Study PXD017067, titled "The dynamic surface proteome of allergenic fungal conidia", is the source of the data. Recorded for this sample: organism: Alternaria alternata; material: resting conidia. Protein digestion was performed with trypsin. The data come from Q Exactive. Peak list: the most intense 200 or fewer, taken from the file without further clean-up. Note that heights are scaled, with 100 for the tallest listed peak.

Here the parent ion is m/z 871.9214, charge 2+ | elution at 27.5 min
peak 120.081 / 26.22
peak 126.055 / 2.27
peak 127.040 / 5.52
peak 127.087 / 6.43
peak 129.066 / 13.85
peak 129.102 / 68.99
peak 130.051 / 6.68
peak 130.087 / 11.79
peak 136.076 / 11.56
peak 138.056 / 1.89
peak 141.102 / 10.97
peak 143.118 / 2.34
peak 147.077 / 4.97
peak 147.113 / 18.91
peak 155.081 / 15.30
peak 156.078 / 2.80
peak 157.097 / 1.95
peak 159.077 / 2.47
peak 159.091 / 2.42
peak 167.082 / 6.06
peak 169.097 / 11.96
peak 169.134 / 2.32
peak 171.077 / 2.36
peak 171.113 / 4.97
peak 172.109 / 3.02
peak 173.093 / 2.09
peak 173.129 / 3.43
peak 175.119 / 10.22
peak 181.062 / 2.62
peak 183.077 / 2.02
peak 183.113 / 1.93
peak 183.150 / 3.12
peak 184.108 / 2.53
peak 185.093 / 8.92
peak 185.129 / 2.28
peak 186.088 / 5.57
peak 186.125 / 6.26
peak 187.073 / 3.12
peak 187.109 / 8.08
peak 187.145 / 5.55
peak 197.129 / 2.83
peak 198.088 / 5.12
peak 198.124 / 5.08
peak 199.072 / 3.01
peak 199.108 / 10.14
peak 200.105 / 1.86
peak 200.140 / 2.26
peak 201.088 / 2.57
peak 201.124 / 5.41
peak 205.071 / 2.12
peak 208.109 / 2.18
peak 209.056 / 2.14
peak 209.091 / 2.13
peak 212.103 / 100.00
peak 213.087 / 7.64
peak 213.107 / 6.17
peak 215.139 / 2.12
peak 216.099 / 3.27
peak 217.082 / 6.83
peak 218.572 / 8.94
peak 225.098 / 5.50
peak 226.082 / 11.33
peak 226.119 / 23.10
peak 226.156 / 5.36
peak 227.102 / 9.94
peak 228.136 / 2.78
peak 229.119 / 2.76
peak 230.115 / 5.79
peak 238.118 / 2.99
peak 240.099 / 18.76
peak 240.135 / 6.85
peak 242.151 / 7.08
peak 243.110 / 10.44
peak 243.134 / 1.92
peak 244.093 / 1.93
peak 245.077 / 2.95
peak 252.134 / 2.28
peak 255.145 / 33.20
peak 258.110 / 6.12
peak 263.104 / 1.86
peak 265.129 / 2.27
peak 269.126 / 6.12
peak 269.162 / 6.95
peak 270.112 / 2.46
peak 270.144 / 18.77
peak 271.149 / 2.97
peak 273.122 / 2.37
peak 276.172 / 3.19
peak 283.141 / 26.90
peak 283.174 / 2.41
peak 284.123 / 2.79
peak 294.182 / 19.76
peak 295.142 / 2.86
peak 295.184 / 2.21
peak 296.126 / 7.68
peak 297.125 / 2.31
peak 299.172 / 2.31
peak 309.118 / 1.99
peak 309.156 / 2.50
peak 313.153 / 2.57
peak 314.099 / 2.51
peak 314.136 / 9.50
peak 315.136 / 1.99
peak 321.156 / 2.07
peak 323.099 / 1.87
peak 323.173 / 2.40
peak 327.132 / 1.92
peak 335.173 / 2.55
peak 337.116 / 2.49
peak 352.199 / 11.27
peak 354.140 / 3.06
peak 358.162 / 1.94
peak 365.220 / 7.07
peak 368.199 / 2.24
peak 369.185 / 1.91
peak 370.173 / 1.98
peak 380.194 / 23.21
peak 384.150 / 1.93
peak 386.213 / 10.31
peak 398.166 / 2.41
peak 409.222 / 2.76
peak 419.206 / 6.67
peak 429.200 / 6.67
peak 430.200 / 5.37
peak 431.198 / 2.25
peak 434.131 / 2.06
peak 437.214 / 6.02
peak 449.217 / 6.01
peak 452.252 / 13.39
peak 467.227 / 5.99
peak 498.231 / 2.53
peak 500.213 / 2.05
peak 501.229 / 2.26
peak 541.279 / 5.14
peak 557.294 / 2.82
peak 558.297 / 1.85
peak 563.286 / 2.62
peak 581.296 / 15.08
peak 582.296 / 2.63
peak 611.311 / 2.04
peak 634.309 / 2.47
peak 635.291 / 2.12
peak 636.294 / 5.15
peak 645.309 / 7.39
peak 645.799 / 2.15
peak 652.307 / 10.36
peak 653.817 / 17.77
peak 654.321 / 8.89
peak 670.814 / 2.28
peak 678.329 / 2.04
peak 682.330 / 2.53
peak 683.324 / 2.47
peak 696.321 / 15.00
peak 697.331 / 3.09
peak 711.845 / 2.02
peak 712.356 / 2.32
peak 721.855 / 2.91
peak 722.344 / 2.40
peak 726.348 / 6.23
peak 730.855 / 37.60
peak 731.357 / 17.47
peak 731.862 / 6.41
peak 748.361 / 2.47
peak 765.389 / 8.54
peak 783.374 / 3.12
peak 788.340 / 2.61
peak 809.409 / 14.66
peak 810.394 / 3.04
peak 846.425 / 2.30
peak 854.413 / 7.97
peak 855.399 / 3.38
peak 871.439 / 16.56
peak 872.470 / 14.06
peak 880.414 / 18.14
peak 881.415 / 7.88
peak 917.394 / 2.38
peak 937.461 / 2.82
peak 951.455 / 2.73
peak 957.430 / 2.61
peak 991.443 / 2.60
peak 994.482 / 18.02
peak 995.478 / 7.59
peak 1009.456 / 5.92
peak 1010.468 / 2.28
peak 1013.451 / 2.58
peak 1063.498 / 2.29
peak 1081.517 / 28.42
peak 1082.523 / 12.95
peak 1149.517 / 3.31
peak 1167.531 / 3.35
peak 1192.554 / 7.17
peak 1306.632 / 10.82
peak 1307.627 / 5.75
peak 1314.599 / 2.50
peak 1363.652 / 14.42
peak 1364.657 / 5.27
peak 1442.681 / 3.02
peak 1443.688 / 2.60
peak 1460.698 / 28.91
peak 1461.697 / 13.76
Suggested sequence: GGPAPGPQSGQIDESAFK
Confidence in the match: secure, 99%
Could also be: -
Mods: none; Elemental formula: C75H115N21O27; Theoretical neutral mass: 1741.8271 Da; Error: +0.6 ppm; Matched intensity: 60%; Bond coverage: 14 of 17; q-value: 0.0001; Protein match: Uncharacterized protein (AA0117_g11690, A0A177D8S8); Residues: 360-377; Measured neutral mass: 1741.828 Da; Residues whose order the peaks leave open: G1-P3, P7-Q8
Fragment annotation:
ion	m/z
b3	212.103
y1-H2O	129.102
y14++	730.855
a4	255.145
y14	1460.698
y10	1081.517
b4	283.141
imm(F)	120.081
b5	380.194
internal PQ	226.119
y2	294.182
y1	147.113
y9	994.482
y12++	653.817
y14++ 13C	731.357
internal GP	155.081
y5	581.296
y6	696.321
y7	809.409
y13	1363.652
y14 13C	1461.697
y4	452.252
y10 13C	1082.523
internal PA	169.097
y1-NH3	130.087
a5	352.199
internal PA-CO	141.102
y12	1306.632
y12++ 13C	654.321
y9 13C	995.478
b8-NH3	645.309
y11-NH3	1192.554
internal QI	242.151
y3	365.220
internal ES	217.082
b6-H2O	419.206
internal GP-CO	127.087
y14++ 13C2	731.862
b3 13C	213.107
b6	437.214
internal PGPQS	467.227
y12 13C	1307.627
internal GQ	186.088
internal ID-CO	201.124
y13 13C	1364.657
internal QS-H2O	198.088
internal PQ-CO	198.124
internal QS	216.099
y2-H2O	276.172
y6 13C	697.331
y14-H2O	1442.681
internal ES-H2O	199.072
internal DE	245.077
y14-H2O++	721.855
internal PQS-H2O	295.142
y8	937.461
a6	409.222
internal ID	229.119
y5 13C	582.296
y5-H2O	563.286
y14-H2O 13C	1443.688
internal PQS	313.153
internal PQSGQ	498.231
y13++	682.330
a3	184.108
internal SA	159.077
y14-NH3++	722.344
internal GPAP	323.173
internal QSG	273.122
internal GQI	299.172
y10-H2O	1063.498
internal PGP	252.134
b4-H2O	265.129
y2 13C	295.184
internal GPQS	370.173
internal IDE	358.162